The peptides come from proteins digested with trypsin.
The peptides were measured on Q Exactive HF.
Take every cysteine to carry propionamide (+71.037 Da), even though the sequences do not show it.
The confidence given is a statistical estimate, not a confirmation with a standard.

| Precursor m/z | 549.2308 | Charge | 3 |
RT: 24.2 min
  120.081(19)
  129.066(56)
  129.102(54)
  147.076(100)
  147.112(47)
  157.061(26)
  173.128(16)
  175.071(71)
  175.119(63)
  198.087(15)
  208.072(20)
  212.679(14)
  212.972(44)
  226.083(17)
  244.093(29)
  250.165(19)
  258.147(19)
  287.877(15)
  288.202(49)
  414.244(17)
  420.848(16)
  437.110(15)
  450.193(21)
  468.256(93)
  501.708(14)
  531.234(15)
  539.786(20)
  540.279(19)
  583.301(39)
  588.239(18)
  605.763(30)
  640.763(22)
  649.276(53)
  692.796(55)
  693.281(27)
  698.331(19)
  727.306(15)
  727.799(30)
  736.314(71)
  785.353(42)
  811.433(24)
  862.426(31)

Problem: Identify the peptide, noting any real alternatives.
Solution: SSSSSSSNHSDNFFR (99%)

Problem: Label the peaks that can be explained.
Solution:
mz,ion
175.12,y1
583.30,y4
698.33,y5
785.35,y6
605.76,y10++
649.28,y11++
692.80,y12++
736.31,y13++
175.07,b2
640.76,y11-NH3++
727.31,y13-H2O++
727.80,y13-NH3++
157.06,b2-H2O
244.09,b3-H2O
147.08,a2
120.08,Imm-F

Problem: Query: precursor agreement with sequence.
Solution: theoretical_mz=549.2328; error=-3.6 ppm.

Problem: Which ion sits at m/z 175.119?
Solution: The peak at m/z 175.119 is the ion y1, which here means the last residue (R), charge 1+.

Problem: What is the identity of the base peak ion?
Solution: The ion observed at m/z 147.076 is a2. It represents the first 2 residues (SS), charge 1+, minus CO.

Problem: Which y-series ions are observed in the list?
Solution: y1, y4, y5, y6, y10, y11, y12 and y13.